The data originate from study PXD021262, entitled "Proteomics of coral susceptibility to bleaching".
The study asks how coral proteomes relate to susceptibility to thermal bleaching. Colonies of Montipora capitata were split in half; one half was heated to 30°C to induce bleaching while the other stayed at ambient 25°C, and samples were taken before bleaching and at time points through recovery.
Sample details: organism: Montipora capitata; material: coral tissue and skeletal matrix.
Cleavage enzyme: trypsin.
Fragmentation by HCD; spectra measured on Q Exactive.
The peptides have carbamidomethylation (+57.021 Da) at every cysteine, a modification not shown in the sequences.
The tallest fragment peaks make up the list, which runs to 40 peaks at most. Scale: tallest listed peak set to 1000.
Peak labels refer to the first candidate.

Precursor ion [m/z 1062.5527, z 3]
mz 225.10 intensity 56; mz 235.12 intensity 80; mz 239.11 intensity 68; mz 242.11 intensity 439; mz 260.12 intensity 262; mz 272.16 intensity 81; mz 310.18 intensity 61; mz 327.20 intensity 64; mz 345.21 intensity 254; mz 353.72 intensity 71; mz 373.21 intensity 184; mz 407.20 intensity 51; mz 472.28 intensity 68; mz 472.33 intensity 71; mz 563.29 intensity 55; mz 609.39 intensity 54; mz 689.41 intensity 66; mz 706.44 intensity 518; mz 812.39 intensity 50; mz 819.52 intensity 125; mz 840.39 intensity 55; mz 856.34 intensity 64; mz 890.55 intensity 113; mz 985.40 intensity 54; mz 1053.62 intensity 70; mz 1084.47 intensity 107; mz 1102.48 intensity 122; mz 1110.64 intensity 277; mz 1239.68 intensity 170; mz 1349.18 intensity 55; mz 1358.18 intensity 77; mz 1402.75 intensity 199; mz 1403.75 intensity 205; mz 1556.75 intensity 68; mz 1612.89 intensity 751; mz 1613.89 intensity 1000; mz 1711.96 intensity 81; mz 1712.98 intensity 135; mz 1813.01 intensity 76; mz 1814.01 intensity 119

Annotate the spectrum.
472.33 (y4), 609.39 (y5 +H), 706.44 (y6 +P), 353.72 (y6^2), 819.52 (y7 +L), 890.55 (y8 +A), 1053.62 (y9 +Y), 1110.64 (y10 +G), 1239.68 (y11 +E), 1402.75 (y12 +Y), 1612.89 (y14 +PI), 1711.96 (y15 +V), 1813.01 (y16 +T), 260.12 (b3 +TTG), 373.21 (b4 +I), 472.28 (b5 +V), 689.41 (y6-17), 1349.18 (y25-17^2), 242.11 (b3-18), 345.21 (a4), 225.10 (SH internal), 235.12 (PH internal), 239.11 (HT internal), 272.16 (TGI internal), 1403.75 (y12 isotope), 1613.89 (y14 isotope), 1814.01 (y16 isotope)

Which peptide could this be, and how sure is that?
TTGIVFDSGDGVSHTVPIYEGYALPHAILR
Reliability: firm

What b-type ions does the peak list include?
b3, b4 and b5.

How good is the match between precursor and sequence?
The expected m/z is 1062.5470, making the error +5.3 ppm.

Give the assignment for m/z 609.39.
For m/z 609.39, the assignment is y5: the last 5 residues (HAILR), charge 1+.